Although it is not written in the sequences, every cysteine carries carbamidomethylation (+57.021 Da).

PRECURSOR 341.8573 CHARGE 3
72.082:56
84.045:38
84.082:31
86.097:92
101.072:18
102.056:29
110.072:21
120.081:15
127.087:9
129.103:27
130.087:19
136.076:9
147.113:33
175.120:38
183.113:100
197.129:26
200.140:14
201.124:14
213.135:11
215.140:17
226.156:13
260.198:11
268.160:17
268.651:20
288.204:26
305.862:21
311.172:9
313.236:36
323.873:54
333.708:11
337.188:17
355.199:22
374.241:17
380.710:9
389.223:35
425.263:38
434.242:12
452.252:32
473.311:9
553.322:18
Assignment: EVELQHLR
ID confidence: 0.65
Other contenders: EVELQHIR (0.35)
The sequence fits with Ile and with Leu.
Observed mass: 1022.550 Da
Matched peaks, assuming the first:
175.120 → y1
288.204 → y2
425.263 → y3
213.135 → y3²⁺
553.322 → y4
333.708 → y5²⁺
268.651 → y4-NH3²⁺
389.223 → y6-H2O²⁺
102.056 → a1
201.124 → a2
72.082 → immonium V
84.045 → immonium E-H2O
86.097 → immonium L/I
101.072 → immonium Q
110.072 → immonium H

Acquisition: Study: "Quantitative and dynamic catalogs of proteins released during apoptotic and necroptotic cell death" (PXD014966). In terms of species, the sample is from Homo sapiens. Experimental condition: time: 1 h; method: label-free. Digestion enzyme: trypsin. Fragmentation = HCD.